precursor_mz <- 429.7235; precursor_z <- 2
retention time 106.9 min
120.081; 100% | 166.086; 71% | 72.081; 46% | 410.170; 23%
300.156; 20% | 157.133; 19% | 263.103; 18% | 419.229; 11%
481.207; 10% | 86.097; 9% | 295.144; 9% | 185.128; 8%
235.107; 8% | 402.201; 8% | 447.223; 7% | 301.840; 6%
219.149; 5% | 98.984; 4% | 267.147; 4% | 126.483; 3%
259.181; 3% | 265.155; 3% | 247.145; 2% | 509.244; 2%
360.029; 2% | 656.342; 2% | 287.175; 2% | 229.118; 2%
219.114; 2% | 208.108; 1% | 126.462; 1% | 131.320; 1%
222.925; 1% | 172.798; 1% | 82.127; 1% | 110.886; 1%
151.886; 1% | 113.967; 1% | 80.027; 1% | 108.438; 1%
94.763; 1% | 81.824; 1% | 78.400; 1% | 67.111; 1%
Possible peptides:
1. AIDFFVF | 0.95
Formula: C45H59N7O10
Monoisotopic mass: 857.4323 Da
Share of listed intensity explained: 85%
Cleavages seen: 5 of 6
Species: Sordaria macrospora
Observed mass: 857.432 Da
Order not fixed by the main ion series: A1-I2
Identified fragments:
120.081; 100% imm(F) | 166.086; 71% y1 | 72.081; 46% imm(V) | 410.170; 23% internal-DFF
300.156; 20% b3 | 157.133; 19% a2 | 263.103; 18% internal-DF | 419.229; 11% a4
481.207; 10% unassigned | 86.097; 9% imm(L/I) | 295.144; 9% internal-FF | 185.128; 8% b2
235.107; 8% internal-DF-CO | 402.201; 8% unassigned | 447.223; 7% b4 | 301.840; 6% unassigned
219.149; 5% unassigned | 98.984; 4% unassigned | 267.147; 4% internal-FF-CO | 126.483; 3% unassigned
259.181; 3% unassigned | 265.155; 3% y2 | 247.145; 2% y2-H2O | 509.244; 2% unassigned
360.029; 2% unassigned | 656.342; 2% unassigned | 287.175; 2% unassigned | 229.118; 2% internal-ID
219.114; 2% unassigned | 208.108; 1% unassigned | 126.462; 1% unassigned | 131.320; 1% unassigned
222.925; 1% unassigned | 172.798; 1% unassigned | 82.127; 1% unassigned | 110.886; 1% unassigned
151.886; 1% unassigned | 113.967; 1% unassigned | 80.027; 1% unassigned | 108.438; 1% unassigned
94.763; 1% unassigned | 81.824; 1% unassigned | 78.400; 1% unassigned | 67.111; 1% unassigned

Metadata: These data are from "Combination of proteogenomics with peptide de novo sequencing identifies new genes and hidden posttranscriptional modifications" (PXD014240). The sample analysed here came from Sordaria macrospora. Experimental condition: strain: R19027 (wild type); genotype: wild type; genome: PRJNA391581; material: mycelium; time: 7 days; medium: BMM liquid medium; method: trypsin digestion, pH 8. The proteins were cleaved with trypsin.